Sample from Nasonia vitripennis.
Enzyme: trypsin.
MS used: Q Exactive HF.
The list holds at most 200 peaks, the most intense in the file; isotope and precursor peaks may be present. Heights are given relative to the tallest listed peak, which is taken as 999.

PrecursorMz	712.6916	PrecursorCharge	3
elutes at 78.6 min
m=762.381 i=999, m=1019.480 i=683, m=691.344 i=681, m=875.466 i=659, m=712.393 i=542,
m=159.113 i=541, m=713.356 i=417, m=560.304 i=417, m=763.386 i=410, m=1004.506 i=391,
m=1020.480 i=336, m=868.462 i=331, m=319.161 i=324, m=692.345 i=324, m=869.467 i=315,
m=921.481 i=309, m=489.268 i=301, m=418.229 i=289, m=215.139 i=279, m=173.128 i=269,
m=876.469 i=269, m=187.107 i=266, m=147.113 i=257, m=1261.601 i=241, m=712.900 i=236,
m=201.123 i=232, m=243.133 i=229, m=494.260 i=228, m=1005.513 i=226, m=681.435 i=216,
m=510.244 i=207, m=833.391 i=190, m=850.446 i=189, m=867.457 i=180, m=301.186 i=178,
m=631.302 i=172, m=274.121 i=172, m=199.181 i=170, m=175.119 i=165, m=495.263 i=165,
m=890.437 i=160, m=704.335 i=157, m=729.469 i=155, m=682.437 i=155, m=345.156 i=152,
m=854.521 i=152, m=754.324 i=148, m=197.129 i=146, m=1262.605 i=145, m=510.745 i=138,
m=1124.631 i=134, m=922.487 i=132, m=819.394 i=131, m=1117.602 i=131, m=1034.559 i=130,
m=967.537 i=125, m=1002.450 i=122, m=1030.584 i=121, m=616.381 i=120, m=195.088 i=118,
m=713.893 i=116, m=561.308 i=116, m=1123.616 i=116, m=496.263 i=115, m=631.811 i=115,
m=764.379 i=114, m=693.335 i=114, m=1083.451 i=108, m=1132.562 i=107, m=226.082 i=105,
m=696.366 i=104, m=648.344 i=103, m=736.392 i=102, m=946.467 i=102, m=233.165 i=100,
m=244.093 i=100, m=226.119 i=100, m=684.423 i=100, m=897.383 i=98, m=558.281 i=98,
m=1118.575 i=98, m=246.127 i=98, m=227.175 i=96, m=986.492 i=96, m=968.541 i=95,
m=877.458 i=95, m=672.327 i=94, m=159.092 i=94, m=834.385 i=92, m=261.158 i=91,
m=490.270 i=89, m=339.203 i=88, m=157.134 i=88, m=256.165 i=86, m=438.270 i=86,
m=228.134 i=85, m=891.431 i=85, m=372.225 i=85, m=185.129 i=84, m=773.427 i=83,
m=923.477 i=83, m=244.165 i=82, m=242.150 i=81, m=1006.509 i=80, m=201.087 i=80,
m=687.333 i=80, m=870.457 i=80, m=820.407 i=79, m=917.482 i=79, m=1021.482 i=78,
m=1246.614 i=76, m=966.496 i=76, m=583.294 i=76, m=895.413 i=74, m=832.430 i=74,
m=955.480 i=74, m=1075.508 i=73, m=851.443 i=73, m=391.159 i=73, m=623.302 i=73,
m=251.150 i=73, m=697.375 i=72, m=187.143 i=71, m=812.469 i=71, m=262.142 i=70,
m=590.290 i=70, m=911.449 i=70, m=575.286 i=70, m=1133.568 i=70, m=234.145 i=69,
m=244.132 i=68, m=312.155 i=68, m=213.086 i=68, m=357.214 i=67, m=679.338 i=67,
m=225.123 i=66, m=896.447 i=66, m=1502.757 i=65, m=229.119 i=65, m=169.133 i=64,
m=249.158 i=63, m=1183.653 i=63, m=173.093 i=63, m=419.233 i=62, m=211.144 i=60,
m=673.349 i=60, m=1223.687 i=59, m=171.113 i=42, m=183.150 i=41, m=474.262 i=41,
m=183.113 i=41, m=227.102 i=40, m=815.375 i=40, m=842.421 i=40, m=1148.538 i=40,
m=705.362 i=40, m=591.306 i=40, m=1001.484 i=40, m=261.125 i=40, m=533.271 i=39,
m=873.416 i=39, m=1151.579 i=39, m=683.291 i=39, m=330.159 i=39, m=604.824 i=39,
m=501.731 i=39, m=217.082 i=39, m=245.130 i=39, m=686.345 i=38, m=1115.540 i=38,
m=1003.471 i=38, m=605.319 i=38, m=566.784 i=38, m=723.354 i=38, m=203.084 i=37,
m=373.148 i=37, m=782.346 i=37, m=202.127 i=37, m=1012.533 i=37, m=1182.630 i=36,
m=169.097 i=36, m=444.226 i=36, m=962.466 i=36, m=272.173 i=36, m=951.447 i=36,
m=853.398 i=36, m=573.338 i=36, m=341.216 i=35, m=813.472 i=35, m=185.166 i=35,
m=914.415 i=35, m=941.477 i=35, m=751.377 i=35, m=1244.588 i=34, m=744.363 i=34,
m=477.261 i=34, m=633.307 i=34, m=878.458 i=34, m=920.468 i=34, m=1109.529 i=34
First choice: SVENKNFAEIEIAMAAVGDK
Match confidence: 0.99
Precursor error: -1.8 ppm
Matched intensity: 48%
Organism: Nasonia vitripennis
Neutral mass: 2135.053 Da
Order not fixed by the main ion series: S1-V2, E3-K5
Peaks accounted for:
- y1, 147.11
- IA-CO internal, 157.13
- a2, 159.11
- b2-H2O, 169.10
- AV internal, 171.11
- AE-CO internal, 173.09
- IA internal, 185.13
- b2, 187.11
- AE internal, 201.09
- VE-CO internal, 201.12
- VE-CO internal isotope, 202.13
- AM internal, 203.08
- EI-CO internal, 215.14
- EI-H2O internal, 225.12
- EN-H2O internal, 226.08
- AVG internal, 228.13
- VE internal, 229.12
- AAV internal, 242.15
- EI internal, 243.13
- EN internal, 244.09
- y2-H2O, 244.13
- y2, 262.14
- AMA internal, 274.12
- y3, 319.16
- y4, 418.23
- y4 isotope, 419.23
- y5, 489.27
- y5 isotope, 490.27
- b9-NH3^2+, 501.73
- b9^2+, 510.24
- b9^2+ isotope, 510.75
- b5, 558.28
- y6, 560.30
- y6 isotope, 561.31
- b10^2+, 566.78
- b11^2+, 631.30
- b6, 672.33
- b12-NH3^2+, 679.34
- y7, 691.34
- y7 isotope, 692.35
- y8-H2O, 744.36
- y8, 762.38
- y8 isotope, 763.39
- b7, 819.39
- b8-NH3, 873.42
- y9, 875.47
- y9 isotope, 876.47
- b8, 890.44
- y10-H2O, 986.49
- b9-NH3, 1002.45
- y10, 1004.51
- y10 isotope, 1005.51
- y10 2nd isotope, 1006.51
- b9, 1019.48
- b9 isotope, 1020.48
- b9 2nd isotope, 1021.48
- b10-NH3, 1115.54
- y11, 1117.60
- b10, 1132.56
- b10 isotope, 1133.57
- b11-NH3, 1244.59
- b11, 1261.60
- b11 isotope, 1262.61